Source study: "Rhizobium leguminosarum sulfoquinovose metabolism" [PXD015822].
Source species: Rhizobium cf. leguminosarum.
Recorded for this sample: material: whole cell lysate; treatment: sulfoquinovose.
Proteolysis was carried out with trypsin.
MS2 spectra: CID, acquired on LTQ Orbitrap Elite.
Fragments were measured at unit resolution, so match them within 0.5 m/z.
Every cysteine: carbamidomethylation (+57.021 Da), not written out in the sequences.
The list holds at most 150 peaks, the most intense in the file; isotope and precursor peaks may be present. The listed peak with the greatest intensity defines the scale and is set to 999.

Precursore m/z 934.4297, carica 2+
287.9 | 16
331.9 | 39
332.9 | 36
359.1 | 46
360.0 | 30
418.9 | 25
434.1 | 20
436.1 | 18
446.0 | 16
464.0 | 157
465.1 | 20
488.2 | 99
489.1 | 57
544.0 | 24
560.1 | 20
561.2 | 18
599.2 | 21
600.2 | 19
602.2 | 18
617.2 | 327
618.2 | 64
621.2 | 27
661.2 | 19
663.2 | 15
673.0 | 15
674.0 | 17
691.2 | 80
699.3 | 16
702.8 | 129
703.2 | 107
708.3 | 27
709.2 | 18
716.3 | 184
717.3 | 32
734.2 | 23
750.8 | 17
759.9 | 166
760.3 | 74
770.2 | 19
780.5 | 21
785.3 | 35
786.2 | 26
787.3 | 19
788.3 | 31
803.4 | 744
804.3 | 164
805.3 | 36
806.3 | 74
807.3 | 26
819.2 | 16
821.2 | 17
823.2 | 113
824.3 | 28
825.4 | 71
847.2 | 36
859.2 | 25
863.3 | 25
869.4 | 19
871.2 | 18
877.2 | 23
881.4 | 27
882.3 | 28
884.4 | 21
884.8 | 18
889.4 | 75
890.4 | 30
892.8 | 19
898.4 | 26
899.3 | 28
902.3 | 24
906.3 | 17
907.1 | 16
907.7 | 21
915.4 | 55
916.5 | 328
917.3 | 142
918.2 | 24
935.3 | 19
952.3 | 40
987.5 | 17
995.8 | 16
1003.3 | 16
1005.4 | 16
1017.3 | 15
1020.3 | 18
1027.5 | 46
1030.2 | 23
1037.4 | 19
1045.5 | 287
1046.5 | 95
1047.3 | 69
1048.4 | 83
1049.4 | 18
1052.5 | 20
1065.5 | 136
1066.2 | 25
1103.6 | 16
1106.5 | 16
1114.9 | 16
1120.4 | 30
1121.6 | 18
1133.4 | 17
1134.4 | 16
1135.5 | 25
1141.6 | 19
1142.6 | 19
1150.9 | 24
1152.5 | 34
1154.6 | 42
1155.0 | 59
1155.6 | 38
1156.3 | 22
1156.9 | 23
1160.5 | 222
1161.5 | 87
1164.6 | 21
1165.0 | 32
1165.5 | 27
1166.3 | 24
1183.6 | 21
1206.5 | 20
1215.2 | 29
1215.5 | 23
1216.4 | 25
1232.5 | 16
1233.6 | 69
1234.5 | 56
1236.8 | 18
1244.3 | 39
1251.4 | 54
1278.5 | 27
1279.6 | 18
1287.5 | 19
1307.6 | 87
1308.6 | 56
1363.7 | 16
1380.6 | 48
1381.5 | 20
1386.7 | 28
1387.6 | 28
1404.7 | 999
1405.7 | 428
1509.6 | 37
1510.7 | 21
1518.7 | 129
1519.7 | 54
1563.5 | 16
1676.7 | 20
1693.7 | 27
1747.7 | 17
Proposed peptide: MSMNPFDEISVEEALR [0.99]
Theoretical neutral mass: 1866.8492 Da | Precursor mass error: -2.3 ppm | Cleavages seen: 13 of 15 | Precursor neutral mass: 1866.845 Da | Order taken from the database: M1-S2, A14-L15
Interpreted peaks: y3 359.1 | y4 488.2 | y5 617.2 | y6 716.3 | y7 803.4 | y8 916.5 | y9 1045.5 | y10 1160.5 | y11 1307.6 | y12 1404.7 | y12(2+) 702.8 | y13 1518.7 | y13(2+) 759.9 | y14(2+) 825.4 | b4 464.0 | b6 708.3 | b7 823.2 | b8 952.3 | b9 1065.5 | b10 1152.5 | b11 1251.4 | b12 1380.6 | b13 1509.6 | b15 1693.7 | y5-18 599.2 | y7-18 785.3 | y8-18 898.4 | y9-18 1027.5 | y12-18 1386.7 | y12-17 1387.6 | b6-17 691.2 | b7-17 806.3 | b9-17 1048.4 | b10-17 1135.5 | b11-18 1233.6 | b4 isotope 465.1 | y5 isotope 618.2 | y6 isotope 717.3 | y7 isotope 804.3 | b7-17 isotope 807.3 | b7 isotope 824.3 | y8 isotope 917.3 | y9 isotope 1046.5 | b9-17 isotope 1049.4 | y10 isotope 1161.5 | y11 isotope 1308.6 | b12 isotope 1381.5 | y12 isotope 1405.7 | b13 isotope 1510.7 | y13 isotope 1519.7